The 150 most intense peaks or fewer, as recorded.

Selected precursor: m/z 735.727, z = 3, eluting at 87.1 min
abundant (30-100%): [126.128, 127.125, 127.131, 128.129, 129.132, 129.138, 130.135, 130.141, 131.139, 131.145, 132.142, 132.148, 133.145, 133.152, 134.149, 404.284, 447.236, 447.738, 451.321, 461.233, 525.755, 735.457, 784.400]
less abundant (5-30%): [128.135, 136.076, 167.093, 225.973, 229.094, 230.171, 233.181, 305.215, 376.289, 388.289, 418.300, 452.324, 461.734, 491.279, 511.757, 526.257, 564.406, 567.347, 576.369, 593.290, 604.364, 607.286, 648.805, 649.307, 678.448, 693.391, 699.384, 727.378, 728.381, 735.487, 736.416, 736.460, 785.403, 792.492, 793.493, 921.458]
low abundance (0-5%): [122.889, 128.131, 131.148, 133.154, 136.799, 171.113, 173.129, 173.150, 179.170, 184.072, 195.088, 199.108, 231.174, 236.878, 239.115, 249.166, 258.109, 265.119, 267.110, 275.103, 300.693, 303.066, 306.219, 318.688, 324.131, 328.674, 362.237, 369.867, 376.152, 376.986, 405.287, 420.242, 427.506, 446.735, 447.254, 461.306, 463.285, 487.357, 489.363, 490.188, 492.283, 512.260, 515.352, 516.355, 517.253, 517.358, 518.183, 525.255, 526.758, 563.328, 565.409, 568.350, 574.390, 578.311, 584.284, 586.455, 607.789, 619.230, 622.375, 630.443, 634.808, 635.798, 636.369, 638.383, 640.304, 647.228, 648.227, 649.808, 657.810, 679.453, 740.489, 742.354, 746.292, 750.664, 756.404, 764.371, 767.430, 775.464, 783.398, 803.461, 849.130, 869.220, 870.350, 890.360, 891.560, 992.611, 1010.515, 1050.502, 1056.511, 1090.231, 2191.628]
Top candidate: [TMTpro]-VYC[Carbamidomethyl]GHEYTVNNLK[TMTpro]
Estimated confidence: 99%
Species: Rattus norvegicus
Neutral mass: 2204.159 Da
Stretches of unproven order: none
Marked peaks: 126.128 tag reporter, 127.125 tag reporter, 127.131 tag reporter, 128.129 tag reporter, 128.131 tag reporter, 128.135 tag reporter, 129.132 tag reporter, 129.138 tag reporter, 130.135 tag reporter, 130.141 tag reporter, 131.139 tag reporter, 131.145 tag reporter, 131.148 tag reporter, 132.142 tag reporter, 132.148 tag reporter, 133.145 tag reporter, 133.152 tag reporter, 133.154 tag reporter, 134.149 tag reporter, 136.076 immonium Y, 167.093 int(GH-CO), 195.088 int(GH), 229.094 int(NN), 239.115 int(HE-CO), 265.119 int(YT), 267.110 int(HE), 305.215 cleaved tag, 306.219 cleaved tag M+1, 324.131 int(GHE), 376.289 a1, 404.284 b1, 405.287 b1 M+1, 451.321 y1, 452.324 y1 M+1, 461.233 b5 2+, 461.734 b5 2+ M+1, 518.183 int(YC[Carbamidomethyl]GH), 525.755 b6 2+, 526.257 b6 2+ M+1, 526.758 b6 2+ M+2, 564.406 y2, 565.409 y2 M+1, 567.347 b2, 568.350 b2 M+1, 607.286 b7 2+, 607.789 b7 2+ M+1, 648.805 b8-H2O 2+, 649.307 b8-H2O 2+ M+1, 649.808 b8-H2O 2+ M+2, 657.810 b8 2+, 678.448 y3, 679.453 y3 M+1, 699.384 a3, 727.378 b3, 728.381 b3 M+1, 756.404 a4, 764.371 b10 2+, 775.464 y4-NH3, 784.400 b4, 785.403 b4 M+1, 792.492 y4, 793.493 y4 M+1, 891.560 y5, 921.458 b5, 992.611 y6, 1050.502 b6

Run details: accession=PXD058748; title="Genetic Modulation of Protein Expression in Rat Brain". The sample under study is from Rattus norvegicus. Conditions of this sample: material: whole brain. enzyme=trypsin. Spectra from Orbitrap Fusion, fragmentation method HCD.